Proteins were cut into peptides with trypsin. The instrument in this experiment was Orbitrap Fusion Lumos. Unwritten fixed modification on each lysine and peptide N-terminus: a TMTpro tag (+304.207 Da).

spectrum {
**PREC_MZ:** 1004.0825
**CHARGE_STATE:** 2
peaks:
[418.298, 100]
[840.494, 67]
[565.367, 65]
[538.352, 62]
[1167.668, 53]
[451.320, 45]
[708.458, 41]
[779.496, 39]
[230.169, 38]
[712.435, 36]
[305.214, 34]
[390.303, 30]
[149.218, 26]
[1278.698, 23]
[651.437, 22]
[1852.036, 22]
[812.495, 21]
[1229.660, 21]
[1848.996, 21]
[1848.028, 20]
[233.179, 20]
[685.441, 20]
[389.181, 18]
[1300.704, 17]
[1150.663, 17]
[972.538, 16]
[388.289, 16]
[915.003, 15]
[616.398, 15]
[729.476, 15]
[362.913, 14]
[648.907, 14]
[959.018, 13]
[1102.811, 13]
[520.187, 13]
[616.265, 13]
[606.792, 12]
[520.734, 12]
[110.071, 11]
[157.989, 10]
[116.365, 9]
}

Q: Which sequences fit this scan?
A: LFFQPYQAGLSK (confidence 0.99)

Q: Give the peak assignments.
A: intact tag (305.214), internal QPY (389.181), a1 (390.303), b1 (418.298), y1 (451.320), y2 (538.352), b2 (565.367), y3 (651.437), y4 (708.458), b3 (712.435), y5 (779.496), a4 (812.495), b4 (840.494), y8 (1167.668), y9-NH3 (1278.698)

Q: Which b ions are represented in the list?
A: b1, b2, b3 and b4.

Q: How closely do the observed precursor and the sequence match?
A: The theoretical m/z is 1004.0816, which gives an error of +0.9 ppm.